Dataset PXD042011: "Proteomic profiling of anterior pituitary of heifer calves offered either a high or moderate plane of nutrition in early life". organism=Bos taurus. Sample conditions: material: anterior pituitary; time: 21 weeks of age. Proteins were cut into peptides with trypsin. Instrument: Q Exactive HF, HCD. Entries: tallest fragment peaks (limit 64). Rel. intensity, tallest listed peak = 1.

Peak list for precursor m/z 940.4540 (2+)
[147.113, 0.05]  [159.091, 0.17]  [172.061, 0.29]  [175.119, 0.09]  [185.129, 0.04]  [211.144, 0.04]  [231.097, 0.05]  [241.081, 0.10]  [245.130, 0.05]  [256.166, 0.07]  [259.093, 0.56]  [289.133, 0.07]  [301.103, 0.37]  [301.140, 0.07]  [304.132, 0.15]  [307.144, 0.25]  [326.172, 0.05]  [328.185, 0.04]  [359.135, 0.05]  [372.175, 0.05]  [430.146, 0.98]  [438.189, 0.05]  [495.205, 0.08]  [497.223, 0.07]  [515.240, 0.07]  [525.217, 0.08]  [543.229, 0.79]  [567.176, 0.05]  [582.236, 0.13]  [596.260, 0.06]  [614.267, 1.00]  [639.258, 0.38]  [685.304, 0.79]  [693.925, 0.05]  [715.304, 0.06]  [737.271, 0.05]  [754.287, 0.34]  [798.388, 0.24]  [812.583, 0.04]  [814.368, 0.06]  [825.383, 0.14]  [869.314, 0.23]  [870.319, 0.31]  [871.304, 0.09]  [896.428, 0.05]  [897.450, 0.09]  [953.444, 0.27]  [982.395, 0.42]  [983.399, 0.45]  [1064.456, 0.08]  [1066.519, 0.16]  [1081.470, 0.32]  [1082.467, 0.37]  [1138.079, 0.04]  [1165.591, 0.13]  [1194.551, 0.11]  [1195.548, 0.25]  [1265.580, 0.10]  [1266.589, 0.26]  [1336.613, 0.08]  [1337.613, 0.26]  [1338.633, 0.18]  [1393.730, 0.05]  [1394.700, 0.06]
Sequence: DGWQDIVIGAPQYFDR
Confidence in the match: good
Elemental formula: C86H122N22O26
Mass error: +1.8 ppm
Cleavages seen: 8 of 15
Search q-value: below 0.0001
Source protein: Integrin alpha-6 (ITGA6, E1BFQ6)
Position in protein: 367-382
Precursor neutral mass: 1878.893 Da
Residues the ladder does not order: D1-W3, D5-I6, P11-D15
Peak identities: y8 953.44 | W immonium 159.09 | y9 1066.52 | y6 825.38 | y10 1165.59 | y1 175.12 | b7 814.37 | b6 715.30 | y7 896.43 | y12 1393.73 | b3 359.14